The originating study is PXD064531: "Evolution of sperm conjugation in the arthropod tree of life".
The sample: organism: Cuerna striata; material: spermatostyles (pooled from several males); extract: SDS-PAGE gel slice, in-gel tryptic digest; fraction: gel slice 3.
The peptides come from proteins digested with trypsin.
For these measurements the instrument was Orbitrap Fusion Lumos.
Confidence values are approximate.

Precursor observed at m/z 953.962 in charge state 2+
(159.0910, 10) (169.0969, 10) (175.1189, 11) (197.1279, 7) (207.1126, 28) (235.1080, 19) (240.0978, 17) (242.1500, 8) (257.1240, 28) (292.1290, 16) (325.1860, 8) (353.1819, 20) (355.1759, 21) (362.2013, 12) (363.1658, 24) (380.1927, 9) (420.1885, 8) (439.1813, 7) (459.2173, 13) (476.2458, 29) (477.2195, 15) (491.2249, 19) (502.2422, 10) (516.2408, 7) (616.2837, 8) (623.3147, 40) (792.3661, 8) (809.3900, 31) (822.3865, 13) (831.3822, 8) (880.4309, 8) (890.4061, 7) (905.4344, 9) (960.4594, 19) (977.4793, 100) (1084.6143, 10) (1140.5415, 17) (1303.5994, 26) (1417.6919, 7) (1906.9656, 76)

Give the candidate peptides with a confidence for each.
AYQQIYYPAWFNSQK
Probability correct: 99%

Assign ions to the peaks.
mz,ion
159.0910,immonium W
169.0969,internal PA
207.1126,a2
235.1080,b2
242.1500,internal QI
257.1240,internal QQ
292.1290,internal YQ
355.1759,internal PAW
362.2013,y3
363.1658,b3
420.1885,internal YQQ
459.2173,y4-NH3
476.2458,y4
491.2249,b4
502.2422,internal PAWF
616.2837,internal PAWFN
623.3147,y5
792.3661,y6-NH3
809.3900,y6
880.4309,y7
960.4594,y8-NH3
977.4793,y8
1140.5415,y9
1303.5994,y10

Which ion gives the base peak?
m/z 977.4793 is due to y8, that is, the last 8 residues (PAWFNSQK), charge 1+.

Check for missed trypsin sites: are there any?
Zero.